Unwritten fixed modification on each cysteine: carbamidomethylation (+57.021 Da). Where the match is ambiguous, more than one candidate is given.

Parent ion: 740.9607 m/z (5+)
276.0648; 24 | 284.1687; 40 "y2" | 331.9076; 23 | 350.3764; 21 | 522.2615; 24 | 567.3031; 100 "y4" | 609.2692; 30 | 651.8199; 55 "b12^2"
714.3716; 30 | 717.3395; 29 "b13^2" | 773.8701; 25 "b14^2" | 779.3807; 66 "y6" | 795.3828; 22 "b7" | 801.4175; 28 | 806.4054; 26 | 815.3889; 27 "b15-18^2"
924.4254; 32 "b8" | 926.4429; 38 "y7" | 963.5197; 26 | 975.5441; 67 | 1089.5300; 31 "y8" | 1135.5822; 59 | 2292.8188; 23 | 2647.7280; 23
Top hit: IMQHDAVEVAAHMLTENSLDGVHIYFPDPWHK 0.90
Intensity explained: 53%
Bond coverage: 10 of 31
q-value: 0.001
From protein: tRNA (guanine-N(7)-)-methyltransferase (trmB, Q1LJU9)
Neutral mass: 3699.767 Da

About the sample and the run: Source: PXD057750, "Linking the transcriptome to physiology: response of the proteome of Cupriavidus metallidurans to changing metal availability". The origin of the sample is Cupriavidus metallidurans CH34. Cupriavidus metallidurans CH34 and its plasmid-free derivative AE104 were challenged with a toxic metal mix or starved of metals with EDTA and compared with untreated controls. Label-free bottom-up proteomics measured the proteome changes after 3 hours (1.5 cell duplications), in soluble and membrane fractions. Sample conditions: medium: Tris-buffered mineral salt medium with sodium gluconate. The proteins had been digested by trypsin. Spectra from Orbitrap Exploris 480, fragmentation method HCD.